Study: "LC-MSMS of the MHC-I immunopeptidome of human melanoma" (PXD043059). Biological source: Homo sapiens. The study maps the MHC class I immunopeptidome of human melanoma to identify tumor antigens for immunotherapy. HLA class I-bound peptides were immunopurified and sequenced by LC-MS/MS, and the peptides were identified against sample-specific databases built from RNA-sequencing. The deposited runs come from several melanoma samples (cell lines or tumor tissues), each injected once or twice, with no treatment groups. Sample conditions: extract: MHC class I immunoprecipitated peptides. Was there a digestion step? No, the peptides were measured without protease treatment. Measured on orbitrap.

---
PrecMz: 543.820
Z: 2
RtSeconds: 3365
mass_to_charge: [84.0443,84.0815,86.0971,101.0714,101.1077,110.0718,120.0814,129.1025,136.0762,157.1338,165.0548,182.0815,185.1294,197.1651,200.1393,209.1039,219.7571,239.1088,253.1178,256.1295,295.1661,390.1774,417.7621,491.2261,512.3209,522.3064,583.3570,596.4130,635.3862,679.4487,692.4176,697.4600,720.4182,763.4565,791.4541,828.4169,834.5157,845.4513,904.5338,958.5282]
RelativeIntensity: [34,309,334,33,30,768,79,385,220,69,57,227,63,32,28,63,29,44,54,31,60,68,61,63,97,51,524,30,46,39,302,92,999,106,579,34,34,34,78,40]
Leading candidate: KLQLITHAY - confident
Modifications: none | Share of listed intensity explained: 40% | Cleavages seen: 6 of 8 | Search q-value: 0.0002 | Measured neutral mass: 1085.625 Da
Ions assigned: {"84.0443": "Q-17 immonium", "84.0815": "K-17 immonium", "86.0971": "L/I immonium", "101.0714": "Q immonium", "101.1077": "a1", "110.0718": "H immonium", "136.0762": "Y immonium", "182.0815": "y1", "253.1178": "y2", "390.1774": "y3", "417.7621": "b7(2+)", "491.2261": "y4", "596.4130": "b5", "679.4487": "b6-18", "697.4600": "b6", "828.4169": "y7-17", "834.5157": "b7", "845.4513": "y7", "958.5282": "y8"}
Apparently also in the isolation window: RLLEAHALY, charge 2, m/z 543.31; its peaks: y2 295.1661, b4 512.3209, b5 583.3570, b6 720.4182, b7 791.4541, b8 904.5338